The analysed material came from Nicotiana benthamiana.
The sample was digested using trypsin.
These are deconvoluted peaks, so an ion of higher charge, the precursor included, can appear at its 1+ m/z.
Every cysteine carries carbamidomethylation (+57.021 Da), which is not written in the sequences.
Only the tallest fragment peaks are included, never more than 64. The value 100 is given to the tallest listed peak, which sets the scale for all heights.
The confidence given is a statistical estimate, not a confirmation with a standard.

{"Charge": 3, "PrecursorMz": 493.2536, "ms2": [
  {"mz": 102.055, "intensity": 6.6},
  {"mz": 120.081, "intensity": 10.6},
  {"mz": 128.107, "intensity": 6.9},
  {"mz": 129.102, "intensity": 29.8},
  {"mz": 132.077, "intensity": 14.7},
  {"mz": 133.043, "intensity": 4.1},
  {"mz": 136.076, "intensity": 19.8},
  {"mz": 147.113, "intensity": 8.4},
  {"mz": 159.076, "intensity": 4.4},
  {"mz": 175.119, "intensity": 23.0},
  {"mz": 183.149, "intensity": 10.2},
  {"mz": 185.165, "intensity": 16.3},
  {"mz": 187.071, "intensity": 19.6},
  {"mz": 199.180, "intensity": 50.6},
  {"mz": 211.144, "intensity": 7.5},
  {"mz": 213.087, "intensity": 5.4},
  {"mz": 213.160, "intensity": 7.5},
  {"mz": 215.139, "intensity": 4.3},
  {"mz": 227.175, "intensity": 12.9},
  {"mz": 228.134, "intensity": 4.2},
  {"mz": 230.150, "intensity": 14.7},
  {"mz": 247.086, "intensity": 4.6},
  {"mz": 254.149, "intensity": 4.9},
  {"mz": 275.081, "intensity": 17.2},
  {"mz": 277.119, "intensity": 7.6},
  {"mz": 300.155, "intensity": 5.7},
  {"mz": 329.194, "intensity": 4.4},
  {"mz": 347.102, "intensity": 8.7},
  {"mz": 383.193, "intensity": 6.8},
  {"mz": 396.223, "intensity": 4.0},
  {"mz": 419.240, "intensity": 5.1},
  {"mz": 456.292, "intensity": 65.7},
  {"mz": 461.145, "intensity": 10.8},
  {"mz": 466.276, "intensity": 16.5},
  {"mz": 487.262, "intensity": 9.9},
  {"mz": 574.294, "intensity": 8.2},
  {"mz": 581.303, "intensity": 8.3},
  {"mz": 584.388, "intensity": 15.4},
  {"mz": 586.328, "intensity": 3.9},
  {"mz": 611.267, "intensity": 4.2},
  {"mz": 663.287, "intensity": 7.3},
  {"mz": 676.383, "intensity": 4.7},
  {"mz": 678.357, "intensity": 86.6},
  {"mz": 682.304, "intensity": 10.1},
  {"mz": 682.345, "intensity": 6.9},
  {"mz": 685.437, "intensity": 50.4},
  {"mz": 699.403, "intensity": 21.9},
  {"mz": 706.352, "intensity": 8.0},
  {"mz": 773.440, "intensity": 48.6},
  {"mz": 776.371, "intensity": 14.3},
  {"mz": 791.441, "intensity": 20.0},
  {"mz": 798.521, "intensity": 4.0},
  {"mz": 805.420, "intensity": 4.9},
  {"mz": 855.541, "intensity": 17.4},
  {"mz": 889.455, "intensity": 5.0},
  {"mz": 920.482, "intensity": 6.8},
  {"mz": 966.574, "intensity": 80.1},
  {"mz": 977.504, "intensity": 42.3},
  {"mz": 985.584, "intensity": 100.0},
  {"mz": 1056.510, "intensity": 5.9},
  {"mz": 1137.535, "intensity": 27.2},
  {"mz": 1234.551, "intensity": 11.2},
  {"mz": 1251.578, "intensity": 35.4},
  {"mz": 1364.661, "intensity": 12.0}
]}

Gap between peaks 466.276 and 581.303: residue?
Delta = 115.027; match: aspartate (D) (residue mass 115.027).

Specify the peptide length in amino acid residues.
Length: 12 residues.

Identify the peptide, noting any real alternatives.
IINCGELPDYKR (very strong)

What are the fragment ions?
678.357  y5
199.180  a2
977.504  y8
1251.578  y10
1137.535  y9
175.119  y1
791.441  y6
136.076  immonium Y
466.276  y3
227.175  b2
1364.661  y11
1234.551  y10-NH3
461.145  internal NCGE
347.102  internal CGE
581.303  y4
920.482  y7
102.055  immonium E
300.155  internal GEL
133.043  immonium C(cam)
396.223  y6^2

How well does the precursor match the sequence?
Error -0.4 ppm vs. calculated m/z 493.2538.

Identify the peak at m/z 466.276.
The ion at m/z 466.276 is y3, corresponding to the last 3 residues (YKR), charge 1+.

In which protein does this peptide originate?
peptidylprolyl isomerase (LOC104232120, A0A1U7WUE8, Nicotiana sylvestris), residues 168 to 179 (not unique: other genes encoding it, 3).